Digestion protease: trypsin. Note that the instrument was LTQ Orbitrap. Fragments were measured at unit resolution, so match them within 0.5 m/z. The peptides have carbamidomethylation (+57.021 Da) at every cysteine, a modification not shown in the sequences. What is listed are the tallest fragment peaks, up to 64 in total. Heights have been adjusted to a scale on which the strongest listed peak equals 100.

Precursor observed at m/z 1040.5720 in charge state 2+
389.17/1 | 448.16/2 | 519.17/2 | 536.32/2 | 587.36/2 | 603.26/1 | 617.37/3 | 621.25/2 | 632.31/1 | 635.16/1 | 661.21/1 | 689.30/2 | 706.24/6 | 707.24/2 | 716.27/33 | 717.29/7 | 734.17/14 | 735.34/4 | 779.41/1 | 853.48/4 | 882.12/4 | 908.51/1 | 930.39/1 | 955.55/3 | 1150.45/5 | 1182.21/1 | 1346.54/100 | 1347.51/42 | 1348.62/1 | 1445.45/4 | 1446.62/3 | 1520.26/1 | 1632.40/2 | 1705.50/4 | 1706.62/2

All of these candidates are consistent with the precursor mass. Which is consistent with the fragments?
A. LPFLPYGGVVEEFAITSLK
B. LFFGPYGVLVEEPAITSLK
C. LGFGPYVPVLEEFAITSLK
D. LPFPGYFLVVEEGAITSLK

LGFGPYVPVLEEFAITSLK, labeled C. Ion matches (b and y): 7 for A, 4 for B, 17 for C and 5 for D.

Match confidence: firm
Explained peaks: 1346.54 (y12) | 1347.51 (y12 isotope) | 716.27 (b7-18) | 734.17 (b7) | 717.29 (b7-18 isotope) | 706.24 (a7) | 1150.45 (y10) | 882.12 (y16^2) | 1445.45 (y13) | 735.34 (b7 isotope) | 853.48 (y15^2) | 1446.62 (y13 isotope) | 955.55 (y17^2) | 448.16 (y4) | 930.39 (b9) | 635.16 (b6)